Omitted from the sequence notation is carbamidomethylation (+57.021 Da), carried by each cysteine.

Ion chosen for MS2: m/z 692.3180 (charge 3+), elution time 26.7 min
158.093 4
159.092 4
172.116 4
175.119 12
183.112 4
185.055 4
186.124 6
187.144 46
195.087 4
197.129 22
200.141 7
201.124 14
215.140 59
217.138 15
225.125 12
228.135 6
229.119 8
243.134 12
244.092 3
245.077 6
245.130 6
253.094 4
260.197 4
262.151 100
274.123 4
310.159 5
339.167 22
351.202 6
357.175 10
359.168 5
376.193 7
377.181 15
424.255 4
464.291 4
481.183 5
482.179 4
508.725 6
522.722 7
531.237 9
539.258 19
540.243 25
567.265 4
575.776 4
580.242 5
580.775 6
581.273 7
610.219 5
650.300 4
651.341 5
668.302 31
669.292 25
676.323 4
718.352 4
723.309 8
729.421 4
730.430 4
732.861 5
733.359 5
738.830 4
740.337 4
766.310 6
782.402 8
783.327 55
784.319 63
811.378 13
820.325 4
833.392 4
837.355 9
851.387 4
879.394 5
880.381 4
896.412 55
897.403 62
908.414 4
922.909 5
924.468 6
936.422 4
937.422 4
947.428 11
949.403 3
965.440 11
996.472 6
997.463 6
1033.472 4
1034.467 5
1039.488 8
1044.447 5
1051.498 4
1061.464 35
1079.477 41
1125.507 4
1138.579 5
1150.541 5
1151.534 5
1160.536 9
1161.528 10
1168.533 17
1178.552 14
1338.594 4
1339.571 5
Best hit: ELNLEHDNNVLDEYN(deam)SR (60%) / something else (40%)
Neutral mass: 2073.932 Da
Explained peaks: 158.093 y1-NH3+; 175.119 y1+; 200.141 internal LN-CO; 201.124 internal LD-CO; 215.140 a2+; 225.125 b2-H2O+; 228.135 internal LN; 229.119 internal LD; 243.134 b2+; 245.077 internal DE; 245.130 y2-NH3+; 253.094 internal HD; 262.151 y2+; 339.167 b3-H2O+; 357.175 b3+; 359.168 y3-H2O+; 377.181 y3+; 481.183 internal HDNN; 531.237 b9-H2O++; 540.243 y4+; 580.775 b10-H2O++; 581.273 b10-NH3++; 669.292 y5+; 718.352 b6-H2O+; 738.830 y12++; 766.310 y6-H2O+; 784.319 y6+; 833.392 b7-H2O+; 851.387 b7+; 879.394 y7-H2O+; 880.381 y7-NH3+; 897.403 y7+; 908.414 y15-NH3++; 947.428 b8-H2O+; 965.440 b8+; 996.472 y8+; 1061.464 b9-H2O+; 1079.477 b9+; 1160.536 b10-H2O+; 1161.528 b10-NH3+; 1178.552 b10+; 1339.571 y11+

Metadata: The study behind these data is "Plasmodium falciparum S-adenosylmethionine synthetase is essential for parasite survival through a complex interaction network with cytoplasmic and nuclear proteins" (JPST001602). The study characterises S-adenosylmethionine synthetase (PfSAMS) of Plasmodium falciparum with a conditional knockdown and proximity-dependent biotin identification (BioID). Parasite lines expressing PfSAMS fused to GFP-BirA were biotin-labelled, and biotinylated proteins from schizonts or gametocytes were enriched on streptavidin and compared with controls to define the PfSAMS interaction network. The sample: organism: Plasmodium falciparum; strain: NF54; extract: streptavidin pull-down of biotinylated proteins; method: nanoLC-MS/MS Orbitrap Exploris 480 DDA positive mode. Enzymatic digestion was performed using trypsin. Fragmentation technique: HCD.